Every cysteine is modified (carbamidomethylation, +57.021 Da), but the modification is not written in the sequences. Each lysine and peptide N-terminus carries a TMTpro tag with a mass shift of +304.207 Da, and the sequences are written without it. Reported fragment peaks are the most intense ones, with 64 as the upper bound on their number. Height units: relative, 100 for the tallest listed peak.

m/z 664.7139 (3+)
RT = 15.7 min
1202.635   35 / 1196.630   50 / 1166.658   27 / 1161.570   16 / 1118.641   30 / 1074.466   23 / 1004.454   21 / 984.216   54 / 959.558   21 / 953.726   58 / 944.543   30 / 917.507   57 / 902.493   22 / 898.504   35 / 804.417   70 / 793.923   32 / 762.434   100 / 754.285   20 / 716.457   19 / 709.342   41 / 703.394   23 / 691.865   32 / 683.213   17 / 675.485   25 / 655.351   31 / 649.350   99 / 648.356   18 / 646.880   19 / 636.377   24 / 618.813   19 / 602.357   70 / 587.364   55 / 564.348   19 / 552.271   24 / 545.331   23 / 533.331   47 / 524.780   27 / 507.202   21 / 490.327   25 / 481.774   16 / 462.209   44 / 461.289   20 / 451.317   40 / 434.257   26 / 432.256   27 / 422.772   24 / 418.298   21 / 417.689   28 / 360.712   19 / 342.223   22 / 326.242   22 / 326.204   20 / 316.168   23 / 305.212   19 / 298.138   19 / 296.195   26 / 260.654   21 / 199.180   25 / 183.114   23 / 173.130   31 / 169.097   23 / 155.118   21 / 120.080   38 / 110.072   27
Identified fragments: 432.256: y4; 602.357: y6; 804.417: y8; 917.507: y9; 434.257: b1; 649.350: b3; 762.434: b4; 944.543: b6-H2O; 305.212: intact tag
Suggested sequence: ESQILSLLSDIGSGIR (highly likely, 90%)
Formula: C80[13C]7H151N21[15N]2O29; Theoretical neutral mass: 1991.1224 Da; Share of listed intensity explained: 25%; Protein match: Inhibitor of nuclear factor kappa-B kinase subunit alpha (CHUK, O15111); Position in protein: 118-133

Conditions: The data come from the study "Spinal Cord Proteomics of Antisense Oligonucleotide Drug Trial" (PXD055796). Sample: Homo sapiens. Recorded for this sample: run type: fraction series; material: spinal cord tissue; extract: high-pH reversed-phase peptide fraction; fraction: 23. Digested with trypsin. Instrument: Orbitrap Astral; fragmentation: HCD.